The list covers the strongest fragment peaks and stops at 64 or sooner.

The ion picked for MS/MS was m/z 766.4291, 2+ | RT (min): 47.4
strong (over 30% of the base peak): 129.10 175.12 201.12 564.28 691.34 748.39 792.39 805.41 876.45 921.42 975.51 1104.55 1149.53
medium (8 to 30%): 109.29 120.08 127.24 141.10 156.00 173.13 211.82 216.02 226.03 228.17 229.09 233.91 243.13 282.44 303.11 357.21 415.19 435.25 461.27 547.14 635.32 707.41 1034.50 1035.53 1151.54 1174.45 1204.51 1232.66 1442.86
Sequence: SIVKEVAGLAPYER [almost certain, 99%]
PTMs: none; Formula: C69H114N18O21; Backbone bonds with an ion: 10 of 13; Source protein: Large ribosomal subunit protein eL36 (RPL36, A0A1D8PH21); Organism: Candida albicans; Observed mass: 1530.844 Da
Identified fragments: a2 (173.13); y1 (175.12); b2 (201.12); internal VK (228.17); internal VKE (357.21); y4 (564.28); y5 (635.32); y6 (748.39); y7 (805.41); y8 (876.45); y9 (975.51); y10 (1104.55); y11 (1232.66)

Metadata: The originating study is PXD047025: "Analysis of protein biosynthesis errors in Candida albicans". Sample: Candida albicans. The study develops mass spectrometry and bioinformatics pipelines to detect low-level amino acid misincorporation across the Candida albicans proteome. It compares a wild-type strain with an engineered strain that misincorporates leucine at high levels at CUG codons. Each lysate was split into 8 gel fractions, and the fractions were reinjected using exclusion lists. Recorded for this sample: strain: T0; genotype: wild type; material: cells; medium: YPD; time: exponential phase (OD 1.0-1.5). Proteolysis: trypsin. Measured on Q Exactive.